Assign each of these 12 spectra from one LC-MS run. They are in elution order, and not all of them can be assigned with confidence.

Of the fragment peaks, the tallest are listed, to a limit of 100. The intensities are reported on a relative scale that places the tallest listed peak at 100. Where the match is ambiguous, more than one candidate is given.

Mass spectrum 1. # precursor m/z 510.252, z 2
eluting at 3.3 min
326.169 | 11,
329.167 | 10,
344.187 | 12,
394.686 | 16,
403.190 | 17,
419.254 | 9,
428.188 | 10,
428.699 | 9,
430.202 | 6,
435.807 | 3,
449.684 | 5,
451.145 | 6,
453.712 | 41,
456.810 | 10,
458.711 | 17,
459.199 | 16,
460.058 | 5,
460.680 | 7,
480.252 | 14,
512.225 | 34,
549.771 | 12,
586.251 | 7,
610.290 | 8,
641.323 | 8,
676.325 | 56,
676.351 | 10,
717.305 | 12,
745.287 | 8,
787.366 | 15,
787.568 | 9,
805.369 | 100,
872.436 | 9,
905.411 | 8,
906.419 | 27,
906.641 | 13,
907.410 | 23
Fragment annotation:
y5	676.33
y6	805.37
y6++	403.19
y7	906.42
y7++	453.71
b3	344.19
y6-H2O	787.37
b3-H2O	326.17
ID: LTEEEKN[Deamidated]R
Estimated probability: 40%

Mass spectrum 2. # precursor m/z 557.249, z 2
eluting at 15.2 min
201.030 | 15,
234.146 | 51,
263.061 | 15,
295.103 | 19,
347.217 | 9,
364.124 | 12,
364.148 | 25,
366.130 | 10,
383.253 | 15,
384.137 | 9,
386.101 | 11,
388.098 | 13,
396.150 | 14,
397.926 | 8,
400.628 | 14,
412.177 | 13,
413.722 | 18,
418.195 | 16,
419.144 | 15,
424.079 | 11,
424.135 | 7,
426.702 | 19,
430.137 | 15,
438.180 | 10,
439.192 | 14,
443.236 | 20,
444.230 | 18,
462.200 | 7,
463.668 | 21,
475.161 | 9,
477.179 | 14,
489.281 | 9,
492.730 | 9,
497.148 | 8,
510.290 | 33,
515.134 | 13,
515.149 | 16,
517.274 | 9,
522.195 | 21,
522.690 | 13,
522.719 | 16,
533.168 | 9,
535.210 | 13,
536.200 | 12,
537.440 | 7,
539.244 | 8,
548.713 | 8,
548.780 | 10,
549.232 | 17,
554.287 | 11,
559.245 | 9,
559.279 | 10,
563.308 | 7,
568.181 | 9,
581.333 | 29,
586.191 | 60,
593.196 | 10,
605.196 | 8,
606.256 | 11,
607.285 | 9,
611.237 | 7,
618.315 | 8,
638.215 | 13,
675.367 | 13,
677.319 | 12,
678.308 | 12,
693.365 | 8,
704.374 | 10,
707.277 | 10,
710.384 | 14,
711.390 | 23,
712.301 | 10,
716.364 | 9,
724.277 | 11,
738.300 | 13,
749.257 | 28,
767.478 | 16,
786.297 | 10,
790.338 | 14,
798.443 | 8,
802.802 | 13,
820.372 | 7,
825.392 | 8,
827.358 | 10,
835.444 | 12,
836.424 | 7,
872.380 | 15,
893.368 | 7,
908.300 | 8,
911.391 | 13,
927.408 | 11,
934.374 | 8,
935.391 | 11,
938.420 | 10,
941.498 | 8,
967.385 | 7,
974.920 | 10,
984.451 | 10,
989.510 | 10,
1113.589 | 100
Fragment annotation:
y2	234.15
y4	510.29
y5	581.33
y6	710.38
y9	984.45
y9++	492.73
b5	533.17
b9	967.39
y7-H2O++	426.70
b6-H2O	586.19
b7-H2O	749.26
ID: EGGC[Carbamidomethyl]EAYISK
Estimated probability: 99%
Modified residues: carbamidomethylation on C4 | Chemical formula: C46H72N12O18S | Source protein: Response regulator receiver protein DivK (divK, A0A0H3C9D0) | Residues the ladder does not order: G2-C4, Y7-I8

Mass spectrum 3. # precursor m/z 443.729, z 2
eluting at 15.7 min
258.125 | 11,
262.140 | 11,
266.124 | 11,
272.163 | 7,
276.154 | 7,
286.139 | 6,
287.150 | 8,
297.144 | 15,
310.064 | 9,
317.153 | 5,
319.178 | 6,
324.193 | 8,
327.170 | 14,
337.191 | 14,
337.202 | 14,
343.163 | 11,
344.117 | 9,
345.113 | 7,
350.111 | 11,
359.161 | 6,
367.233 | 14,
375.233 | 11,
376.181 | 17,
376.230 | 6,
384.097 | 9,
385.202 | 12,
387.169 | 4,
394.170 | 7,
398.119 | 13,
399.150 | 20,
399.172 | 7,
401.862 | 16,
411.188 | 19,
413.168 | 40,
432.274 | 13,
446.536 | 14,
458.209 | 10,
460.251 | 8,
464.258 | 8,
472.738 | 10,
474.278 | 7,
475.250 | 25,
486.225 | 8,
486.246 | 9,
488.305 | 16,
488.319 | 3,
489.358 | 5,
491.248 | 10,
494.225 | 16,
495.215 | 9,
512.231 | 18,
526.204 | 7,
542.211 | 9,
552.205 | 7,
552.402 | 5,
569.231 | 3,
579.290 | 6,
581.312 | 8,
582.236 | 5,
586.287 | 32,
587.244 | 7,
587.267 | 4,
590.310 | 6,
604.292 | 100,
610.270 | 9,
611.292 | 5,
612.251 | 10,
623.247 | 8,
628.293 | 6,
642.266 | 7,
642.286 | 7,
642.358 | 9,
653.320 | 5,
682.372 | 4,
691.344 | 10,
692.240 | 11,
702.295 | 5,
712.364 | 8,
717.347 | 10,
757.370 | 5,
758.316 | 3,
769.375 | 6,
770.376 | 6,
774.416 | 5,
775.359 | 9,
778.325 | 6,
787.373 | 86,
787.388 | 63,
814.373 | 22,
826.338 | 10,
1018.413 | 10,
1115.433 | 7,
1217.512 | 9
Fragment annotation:
y2	276.15
y4	488.31
y7	787.39
b4	399.15
b5	512.23
b6	611.29
y7-H2O	769.38
b5-H2O	494.23
ID: VDSD[Dehydrated]IVEK
Estimated probability: 10%
Other possibilities: VDS[Dehydrated]DIVEK (prob. 10%); VD[Dehydrated]SDIVEK (prob. 10%)

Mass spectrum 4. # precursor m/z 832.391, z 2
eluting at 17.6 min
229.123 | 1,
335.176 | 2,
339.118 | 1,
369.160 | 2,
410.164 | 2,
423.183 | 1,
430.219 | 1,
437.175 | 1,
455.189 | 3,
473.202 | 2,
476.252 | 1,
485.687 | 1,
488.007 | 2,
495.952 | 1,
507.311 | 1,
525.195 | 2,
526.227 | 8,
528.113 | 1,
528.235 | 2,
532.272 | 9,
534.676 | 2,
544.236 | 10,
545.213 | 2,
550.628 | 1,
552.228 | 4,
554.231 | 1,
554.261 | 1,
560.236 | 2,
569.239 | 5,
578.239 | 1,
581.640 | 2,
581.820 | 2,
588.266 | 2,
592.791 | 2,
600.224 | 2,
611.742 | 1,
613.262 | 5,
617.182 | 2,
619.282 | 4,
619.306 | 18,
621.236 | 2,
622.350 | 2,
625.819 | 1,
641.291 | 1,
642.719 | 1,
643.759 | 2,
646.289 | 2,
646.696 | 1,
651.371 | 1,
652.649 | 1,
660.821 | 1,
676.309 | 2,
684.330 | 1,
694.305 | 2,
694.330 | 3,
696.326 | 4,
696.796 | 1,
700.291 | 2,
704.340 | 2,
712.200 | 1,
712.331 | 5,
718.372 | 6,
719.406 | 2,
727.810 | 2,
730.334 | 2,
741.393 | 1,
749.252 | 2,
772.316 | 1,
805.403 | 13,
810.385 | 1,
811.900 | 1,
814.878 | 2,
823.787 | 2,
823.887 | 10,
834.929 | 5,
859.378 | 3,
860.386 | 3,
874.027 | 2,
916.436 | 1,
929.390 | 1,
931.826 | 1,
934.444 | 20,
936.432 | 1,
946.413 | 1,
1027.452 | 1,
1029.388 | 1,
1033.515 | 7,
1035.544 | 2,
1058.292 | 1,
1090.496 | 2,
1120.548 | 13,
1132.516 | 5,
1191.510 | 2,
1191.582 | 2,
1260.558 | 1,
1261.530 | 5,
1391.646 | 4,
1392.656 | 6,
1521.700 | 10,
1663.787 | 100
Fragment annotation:
y6	532.27
y7	619.31
y8	718.37
y9	805.40
y10	934.44
y11	1033.52
y12	1120.55
y13	1191.58
y16	1392.66
y17	1521.70
b6	473.20
b7	544.24
b9	730.33
b10	859.38
b11	946.41
b13	1132.52
b15	1260.56
y10-H2O	916.44
b6-H2O	455.19
b7-H2O	526.23
b8-H2O	613.26
b9-H2O	712.33
precursor-NH3++	823.89
b10 isotope	860.39
ID: AAEGGSASVESVSGADAAK
Estimated probability: 99%
Modified residues: none | Chemical formula: C66H110N20O30 | Source protein: Electron transfer flavoprotein subunit alpha (CCNA_00763, A0A0H3C7R1) | Residues the ladder does not order: G4-S6, G14-A15, D16-K19

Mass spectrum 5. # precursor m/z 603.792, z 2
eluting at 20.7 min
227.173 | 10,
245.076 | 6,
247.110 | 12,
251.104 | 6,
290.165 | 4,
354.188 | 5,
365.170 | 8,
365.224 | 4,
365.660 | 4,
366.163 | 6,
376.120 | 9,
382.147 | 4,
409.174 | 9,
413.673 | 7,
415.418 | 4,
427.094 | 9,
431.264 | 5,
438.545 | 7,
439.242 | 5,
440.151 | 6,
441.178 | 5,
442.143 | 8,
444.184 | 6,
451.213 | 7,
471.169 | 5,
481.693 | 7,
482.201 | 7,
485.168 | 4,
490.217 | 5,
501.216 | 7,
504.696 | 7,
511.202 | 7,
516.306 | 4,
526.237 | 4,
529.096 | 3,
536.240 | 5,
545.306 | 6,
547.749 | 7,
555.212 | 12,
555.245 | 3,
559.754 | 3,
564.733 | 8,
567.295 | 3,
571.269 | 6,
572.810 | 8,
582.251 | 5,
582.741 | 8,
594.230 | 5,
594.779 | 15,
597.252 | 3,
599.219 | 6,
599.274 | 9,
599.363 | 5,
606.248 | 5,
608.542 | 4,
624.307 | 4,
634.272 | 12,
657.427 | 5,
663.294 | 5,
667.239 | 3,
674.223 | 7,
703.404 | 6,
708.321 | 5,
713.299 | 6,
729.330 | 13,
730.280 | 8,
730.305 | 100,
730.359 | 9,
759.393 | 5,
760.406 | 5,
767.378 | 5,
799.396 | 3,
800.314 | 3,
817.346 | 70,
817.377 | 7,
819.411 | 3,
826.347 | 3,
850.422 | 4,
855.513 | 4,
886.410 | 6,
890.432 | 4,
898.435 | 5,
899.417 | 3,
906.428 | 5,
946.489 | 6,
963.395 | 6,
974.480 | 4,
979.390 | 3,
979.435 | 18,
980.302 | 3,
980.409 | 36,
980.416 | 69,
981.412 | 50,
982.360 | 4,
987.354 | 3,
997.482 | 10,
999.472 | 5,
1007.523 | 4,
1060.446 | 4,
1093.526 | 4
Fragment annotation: no ion series assigned
ID: unassigned

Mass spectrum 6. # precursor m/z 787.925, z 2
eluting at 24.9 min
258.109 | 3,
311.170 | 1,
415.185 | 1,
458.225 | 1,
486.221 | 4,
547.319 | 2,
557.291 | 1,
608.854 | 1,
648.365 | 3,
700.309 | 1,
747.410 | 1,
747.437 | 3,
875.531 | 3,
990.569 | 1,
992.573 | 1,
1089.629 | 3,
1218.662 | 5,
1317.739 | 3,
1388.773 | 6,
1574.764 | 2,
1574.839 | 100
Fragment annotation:
y5	547.32
y6	648.37
y7	747.44
y8	875.53
y9	990.57
y10	1089.63
y11	1218.66
y12	1317.74
y13	1388.77
b3	258.11
b5	486.22
b7	700.31
a5	458.23
precursor	1574.84
DAVE internal	415.19
ID: ADAVEVDKVTVTATR
Estimated probability: 99%
Modified residues: none | Chemical formula: C66H115N19O25 | Source protein: TonB-dependent outer membrane channel HutA (hutA, A0A0H3CA06) | Residues the ladder does not order: A1-D2, V11-R15

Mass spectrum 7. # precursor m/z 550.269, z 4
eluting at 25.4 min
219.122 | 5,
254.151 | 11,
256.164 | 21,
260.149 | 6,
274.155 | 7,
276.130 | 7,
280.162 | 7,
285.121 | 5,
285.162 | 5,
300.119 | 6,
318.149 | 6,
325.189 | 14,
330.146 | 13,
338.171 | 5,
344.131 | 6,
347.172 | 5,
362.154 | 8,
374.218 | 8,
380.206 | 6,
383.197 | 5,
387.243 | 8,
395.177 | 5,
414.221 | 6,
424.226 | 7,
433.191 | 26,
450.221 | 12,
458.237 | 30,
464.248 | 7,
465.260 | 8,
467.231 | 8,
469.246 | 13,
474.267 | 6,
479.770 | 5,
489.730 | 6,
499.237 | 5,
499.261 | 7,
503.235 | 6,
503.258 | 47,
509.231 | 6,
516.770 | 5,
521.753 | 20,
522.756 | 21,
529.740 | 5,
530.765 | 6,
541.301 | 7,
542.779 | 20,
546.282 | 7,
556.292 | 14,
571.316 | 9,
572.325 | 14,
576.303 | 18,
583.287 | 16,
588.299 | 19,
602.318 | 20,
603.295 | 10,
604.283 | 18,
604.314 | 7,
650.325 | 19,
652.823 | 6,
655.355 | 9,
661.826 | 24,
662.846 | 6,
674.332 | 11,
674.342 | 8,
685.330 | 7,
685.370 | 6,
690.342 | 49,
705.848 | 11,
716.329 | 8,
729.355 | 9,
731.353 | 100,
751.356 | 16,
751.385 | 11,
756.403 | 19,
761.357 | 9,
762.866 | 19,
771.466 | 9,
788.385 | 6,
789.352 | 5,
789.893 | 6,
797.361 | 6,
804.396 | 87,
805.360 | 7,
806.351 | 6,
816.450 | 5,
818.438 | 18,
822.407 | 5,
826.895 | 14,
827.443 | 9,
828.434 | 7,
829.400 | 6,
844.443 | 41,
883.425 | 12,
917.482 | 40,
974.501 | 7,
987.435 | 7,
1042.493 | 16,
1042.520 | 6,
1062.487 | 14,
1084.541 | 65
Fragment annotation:
y4	474.27
y6	690.34
y7	818.44
y8++	467.23
y9	1062.49
y10++	588.30
y11++	661.83
y13++	762.87
y15++	826.90
y16++	883.43
b3	362.15
b4	433.19
b5	546.28
b6	603.30
b7	674.33
b8	789.35
b8++	395.18
y8-H2O++	458.24
y9-H2O++	522.76
y11-H2O++	652.82
b10-H2O++	503.24
ID: SHHALGAN[Deamidated]SFIEDKDTGELR
Estimated probability: 90%
Modified residues: deamidation on N8 | Chemical formula: C93H144N28O34 | Source protein: Large ribosomal subunit protein bL32 (rpmF, B8GW65) | Residues the ladder does not order: S1-H3, D15-T16, G17-R20

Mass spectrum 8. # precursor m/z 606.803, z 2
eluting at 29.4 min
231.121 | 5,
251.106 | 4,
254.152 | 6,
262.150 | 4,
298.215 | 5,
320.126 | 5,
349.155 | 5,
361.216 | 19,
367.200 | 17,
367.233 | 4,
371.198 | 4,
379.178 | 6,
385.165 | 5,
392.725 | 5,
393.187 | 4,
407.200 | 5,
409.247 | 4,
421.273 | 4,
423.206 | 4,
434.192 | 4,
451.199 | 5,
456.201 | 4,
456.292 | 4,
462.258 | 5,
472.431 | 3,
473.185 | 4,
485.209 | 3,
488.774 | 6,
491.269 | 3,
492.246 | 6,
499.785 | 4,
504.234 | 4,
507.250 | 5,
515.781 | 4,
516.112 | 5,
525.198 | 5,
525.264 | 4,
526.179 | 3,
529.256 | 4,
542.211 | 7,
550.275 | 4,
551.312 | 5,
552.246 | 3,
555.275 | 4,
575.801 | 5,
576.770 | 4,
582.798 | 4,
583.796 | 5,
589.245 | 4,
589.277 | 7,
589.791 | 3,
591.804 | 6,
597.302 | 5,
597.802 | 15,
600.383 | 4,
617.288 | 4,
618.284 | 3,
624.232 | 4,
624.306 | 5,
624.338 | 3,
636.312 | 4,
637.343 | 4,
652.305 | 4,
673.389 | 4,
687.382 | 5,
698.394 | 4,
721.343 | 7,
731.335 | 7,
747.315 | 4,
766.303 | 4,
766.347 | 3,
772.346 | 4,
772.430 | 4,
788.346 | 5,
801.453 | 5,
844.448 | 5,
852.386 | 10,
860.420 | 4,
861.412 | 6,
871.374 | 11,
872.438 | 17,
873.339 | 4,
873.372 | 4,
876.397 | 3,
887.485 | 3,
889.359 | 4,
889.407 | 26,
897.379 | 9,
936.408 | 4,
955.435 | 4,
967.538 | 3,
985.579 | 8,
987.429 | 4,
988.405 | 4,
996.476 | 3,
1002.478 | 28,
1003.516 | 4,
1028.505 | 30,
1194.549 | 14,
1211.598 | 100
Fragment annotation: no ion series assigned
ID: no peptide assigned

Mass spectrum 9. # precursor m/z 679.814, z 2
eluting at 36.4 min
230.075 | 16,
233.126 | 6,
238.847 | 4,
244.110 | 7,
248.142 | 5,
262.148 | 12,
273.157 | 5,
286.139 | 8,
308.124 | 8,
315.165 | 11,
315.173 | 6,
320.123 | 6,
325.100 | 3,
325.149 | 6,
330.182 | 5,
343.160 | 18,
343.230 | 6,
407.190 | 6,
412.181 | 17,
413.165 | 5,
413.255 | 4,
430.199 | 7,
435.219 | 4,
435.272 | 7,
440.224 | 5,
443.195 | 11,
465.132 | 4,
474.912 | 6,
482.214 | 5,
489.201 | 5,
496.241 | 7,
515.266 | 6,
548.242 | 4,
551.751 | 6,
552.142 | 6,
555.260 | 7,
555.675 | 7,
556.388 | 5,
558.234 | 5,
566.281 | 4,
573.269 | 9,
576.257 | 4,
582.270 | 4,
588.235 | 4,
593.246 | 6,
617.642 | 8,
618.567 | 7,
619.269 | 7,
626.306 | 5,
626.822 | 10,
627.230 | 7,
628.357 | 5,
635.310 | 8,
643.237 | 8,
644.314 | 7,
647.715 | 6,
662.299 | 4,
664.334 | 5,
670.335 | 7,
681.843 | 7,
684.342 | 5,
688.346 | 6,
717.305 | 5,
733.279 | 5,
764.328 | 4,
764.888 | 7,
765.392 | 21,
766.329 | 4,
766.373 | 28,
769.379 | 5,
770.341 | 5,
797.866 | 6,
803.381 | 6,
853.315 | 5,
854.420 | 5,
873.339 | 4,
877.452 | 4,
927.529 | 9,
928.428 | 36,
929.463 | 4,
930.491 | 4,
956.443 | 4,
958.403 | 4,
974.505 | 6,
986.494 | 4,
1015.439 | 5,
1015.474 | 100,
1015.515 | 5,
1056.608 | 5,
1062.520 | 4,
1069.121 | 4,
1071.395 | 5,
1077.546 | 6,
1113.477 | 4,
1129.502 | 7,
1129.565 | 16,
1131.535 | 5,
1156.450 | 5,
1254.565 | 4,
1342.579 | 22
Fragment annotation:
y3	435.27
y6	766.37
y9	1129.57
b2	230.08
b3	343.16
b4	430.20
b5	593.25
b3-H2O	325.15
b4-H2O	412.18
b4-NH3	413.17
a3	315.17
ID: NDLSYSEN[Deamidated]FLR
Estimated probability: 85%
Other possibilities: NDLSYSENFLR via the M+1 peak (prob. 5%)
Modified residues: deamidation on N8 | Chemical formula: C59H87N15O22 | Source protein: Citrate synthase (CCNA_01983, A0A0H3C985) | Residues the ladder does not order: N1-D2, S6-N8, F9-R11

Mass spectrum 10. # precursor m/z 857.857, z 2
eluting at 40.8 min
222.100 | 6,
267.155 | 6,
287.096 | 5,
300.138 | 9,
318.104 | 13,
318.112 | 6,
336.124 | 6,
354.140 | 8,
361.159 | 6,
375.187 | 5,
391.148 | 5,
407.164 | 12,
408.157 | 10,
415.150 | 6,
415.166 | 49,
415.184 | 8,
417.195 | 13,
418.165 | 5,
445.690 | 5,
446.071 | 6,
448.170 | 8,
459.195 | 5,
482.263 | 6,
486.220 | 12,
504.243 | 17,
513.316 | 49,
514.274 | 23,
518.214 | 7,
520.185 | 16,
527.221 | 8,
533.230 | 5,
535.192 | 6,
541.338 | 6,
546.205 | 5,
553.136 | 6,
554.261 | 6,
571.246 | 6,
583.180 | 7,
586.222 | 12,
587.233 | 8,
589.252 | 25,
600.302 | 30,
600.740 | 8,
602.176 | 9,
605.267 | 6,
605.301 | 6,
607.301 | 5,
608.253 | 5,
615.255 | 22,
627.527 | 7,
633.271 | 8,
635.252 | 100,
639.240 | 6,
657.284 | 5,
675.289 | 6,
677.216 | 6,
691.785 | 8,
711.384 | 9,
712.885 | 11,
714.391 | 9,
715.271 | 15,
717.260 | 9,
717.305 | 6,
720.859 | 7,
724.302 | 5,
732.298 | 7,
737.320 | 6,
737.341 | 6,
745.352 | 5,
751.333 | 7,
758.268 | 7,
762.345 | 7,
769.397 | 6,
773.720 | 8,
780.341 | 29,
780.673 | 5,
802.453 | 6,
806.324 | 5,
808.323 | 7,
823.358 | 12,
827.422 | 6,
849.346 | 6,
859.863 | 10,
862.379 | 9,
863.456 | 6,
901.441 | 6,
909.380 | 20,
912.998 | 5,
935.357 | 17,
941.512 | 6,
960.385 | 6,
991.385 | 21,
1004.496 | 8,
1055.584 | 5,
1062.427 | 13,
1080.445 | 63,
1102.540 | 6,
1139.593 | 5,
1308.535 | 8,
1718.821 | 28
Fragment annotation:
y3	336.12
y6	635.25
y8	806.32
y9	935.36
b4	375.19
b6	633.27
b7	780.34
b8	909.38
b10	1080.45
b12	1308.54
y3-H2O	318.11
y5-H2O	520.19
b5-H2O	486.22
b6-H2O	615.26
b10-H2O	1062.43
PMA internal	300.14
SSSE internal	391.15
PMAD internal	415.17
PMADM internal	546.21
ID: ISSSEEFEGNPMADMA
Estimated probability: 90%
Modified residues: none | Chemical formula: C70H107N17O29S2 | Source protein: TonB accessory protein exbB (exbB, A0A0H3CAE9) | Residues the ladder does not order: I1-S4, G9-N10, P11-M12, D14-A16

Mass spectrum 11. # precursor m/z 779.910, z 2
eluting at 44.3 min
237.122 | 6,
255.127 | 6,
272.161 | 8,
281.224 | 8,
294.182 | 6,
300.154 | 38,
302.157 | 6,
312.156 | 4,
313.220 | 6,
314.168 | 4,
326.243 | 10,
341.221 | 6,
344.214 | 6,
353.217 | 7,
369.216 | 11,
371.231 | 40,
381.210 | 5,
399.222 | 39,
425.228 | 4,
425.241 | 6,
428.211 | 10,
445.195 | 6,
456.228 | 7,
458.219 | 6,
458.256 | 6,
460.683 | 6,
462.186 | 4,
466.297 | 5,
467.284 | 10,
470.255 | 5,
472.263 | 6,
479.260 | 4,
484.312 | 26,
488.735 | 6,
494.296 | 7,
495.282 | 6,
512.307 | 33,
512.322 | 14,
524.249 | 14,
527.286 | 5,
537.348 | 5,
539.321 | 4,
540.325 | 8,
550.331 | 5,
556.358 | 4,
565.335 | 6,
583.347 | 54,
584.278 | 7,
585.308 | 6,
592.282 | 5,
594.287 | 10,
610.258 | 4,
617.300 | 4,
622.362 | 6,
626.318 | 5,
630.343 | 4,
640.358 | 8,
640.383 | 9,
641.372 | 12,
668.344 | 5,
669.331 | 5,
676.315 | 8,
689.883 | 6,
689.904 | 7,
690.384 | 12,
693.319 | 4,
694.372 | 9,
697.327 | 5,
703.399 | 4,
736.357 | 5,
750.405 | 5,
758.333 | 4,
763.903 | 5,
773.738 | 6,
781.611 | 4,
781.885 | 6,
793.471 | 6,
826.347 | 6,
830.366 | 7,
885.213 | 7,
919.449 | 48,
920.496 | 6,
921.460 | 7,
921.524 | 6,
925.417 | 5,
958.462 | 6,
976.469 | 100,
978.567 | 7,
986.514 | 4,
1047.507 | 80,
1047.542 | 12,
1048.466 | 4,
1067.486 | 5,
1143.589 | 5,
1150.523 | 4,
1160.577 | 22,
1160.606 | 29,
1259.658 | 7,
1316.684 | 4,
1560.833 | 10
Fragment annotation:
y2	294.18
y4	479.26
y5	594.29
y8	919.45
y9	976.47
y9++	488.74
y10	1047.51
y12	1259.66
b3	300.15
b4	399.22
b5	512.31
b6	583.35
b7	640.36
y9-H2O	958.46
b4-H2O	381.21
b5-H2O	494.30
b5-NH3	495.28
b6-H2O	565.34
a3	272.16
a5	484.31
LVI internal	326.24
ID: N[Deamidated]ALVIAGPEVDANFK
Estimated probability: 95%
Modified residues: deamidation on N1 | Chemical formula: C70H111N17O23 | Source protein: Large ribosomal subunit protein uL4 (rplD, B8H4D5) | Residues the ladder does not order: N1-L3, P8-V10, A12-N13, F14-K15

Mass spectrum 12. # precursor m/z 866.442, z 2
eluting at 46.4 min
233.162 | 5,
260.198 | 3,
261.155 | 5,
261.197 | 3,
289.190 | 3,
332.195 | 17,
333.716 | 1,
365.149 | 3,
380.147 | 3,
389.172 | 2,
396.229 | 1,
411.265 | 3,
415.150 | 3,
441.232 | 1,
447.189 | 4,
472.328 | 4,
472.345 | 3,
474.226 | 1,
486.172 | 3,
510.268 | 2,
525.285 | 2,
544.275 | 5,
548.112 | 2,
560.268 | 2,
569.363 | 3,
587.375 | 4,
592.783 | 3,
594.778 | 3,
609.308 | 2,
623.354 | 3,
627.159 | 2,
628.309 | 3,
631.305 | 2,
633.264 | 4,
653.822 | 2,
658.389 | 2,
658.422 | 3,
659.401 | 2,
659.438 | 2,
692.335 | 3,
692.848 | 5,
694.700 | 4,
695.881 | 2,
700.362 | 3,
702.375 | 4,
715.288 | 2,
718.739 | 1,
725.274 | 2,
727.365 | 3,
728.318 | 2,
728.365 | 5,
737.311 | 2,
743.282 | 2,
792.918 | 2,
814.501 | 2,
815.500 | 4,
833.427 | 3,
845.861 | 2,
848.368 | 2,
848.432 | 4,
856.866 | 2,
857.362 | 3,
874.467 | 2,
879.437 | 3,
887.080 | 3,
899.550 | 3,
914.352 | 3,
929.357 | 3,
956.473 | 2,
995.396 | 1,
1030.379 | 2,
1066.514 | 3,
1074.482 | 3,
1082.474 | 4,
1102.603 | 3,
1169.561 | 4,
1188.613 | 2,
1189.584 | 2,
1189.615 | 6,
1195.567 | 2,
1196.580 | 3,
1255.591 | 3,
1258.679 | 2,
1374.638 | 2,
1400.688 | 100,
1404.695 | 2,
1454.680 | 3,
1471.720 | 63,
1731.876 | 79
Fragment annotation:
y2	260.20
y4	472.35
y5	587.38
y6	658.42
y8	814.50
y12	1188.61
y14	1400.69
y15	1471.72
y16++	792.92
b2	261.16
b3	332.20
b5	544.28
b6	631.31
b11	1074.48
y5-H2O	569.36
y14-NH3++	692.34
y15-H2O++	727.37
b7-H2O	728.32
b15-H2O	1454.68
a2	233.16
precursor	1731.88
ID: FIAPDSN[Deamidated]GDGVADLVLK
Estimated probability: 95%
Modified residues: deamidation on N7 | Chemical formula: C77H122N18O27 | Source protein: Autotransporter protein (CCNA_00290, A0A0H3C5K7) | Residues the ladder does not order: P4-D5, N7-D9, G10-V11, L14-V15, L16-K17

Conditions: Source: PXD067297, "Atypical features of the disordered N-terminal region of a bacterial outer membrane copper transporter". The sample under study is from Caulobacter vibrioides NA1000. The sample: strain: NA1000; medium: PYE. Proteins were cut into peptides with trypsin. MS instrument: timsTOF Pro.